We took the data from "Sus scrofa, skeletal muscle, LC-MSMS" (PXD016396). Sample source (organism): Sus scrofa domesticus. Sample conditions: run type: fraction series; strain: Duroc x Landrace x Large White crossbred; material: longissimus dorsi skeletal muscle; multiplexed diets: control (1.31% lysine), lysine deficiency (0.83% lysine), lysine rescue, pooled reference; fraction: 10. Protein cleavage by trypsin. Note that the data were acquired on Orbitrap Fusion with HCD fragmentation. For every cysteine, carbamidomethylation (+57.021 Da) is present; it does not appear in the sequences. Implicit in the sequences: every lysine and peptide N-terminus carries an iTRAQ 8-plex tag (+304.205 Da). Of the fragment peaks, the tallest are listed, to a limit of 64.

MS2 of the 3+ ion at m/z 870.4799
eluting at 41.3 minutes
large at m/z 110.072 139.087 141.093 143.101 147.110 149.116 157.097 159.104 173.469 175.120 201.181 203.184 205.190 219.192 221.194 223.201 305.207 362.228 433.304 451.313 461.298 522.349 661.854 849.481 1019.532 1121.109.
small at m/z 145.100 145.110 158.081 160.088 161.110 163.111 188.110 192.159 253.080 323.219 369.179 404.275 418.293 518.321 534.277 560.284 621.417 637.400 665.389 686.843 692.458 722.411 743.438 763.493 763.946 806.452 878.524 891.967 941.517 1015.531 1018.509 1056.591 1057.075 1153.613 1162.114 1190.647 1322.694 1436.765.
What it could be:
- GVGFGM[+15.9949]VDSEKDAAVAK (99%)
Mods: oxidation on M6; Calculated mass: 2608.4299 Da; Mass error: -4.6 ppm; Explained intensity: 21%; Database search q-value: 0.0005; Neutral mass: 2608.418 Da
Annotation:
m/z 362.23: b1
m/z 433.30: a2
m/z 451.31: y1
m/z 461.30: b2
m/z 518.32: b3
m/z 522.35: y2
m/z 621.42: y3
m/z 665.39: b4
m/z 692.46: y4
m/z 722.41: b5
m/z 763.49: y5
m/z 763.95: y9 2+
m/z 878.52: y6
m/z 1019.53: b8-CH4SO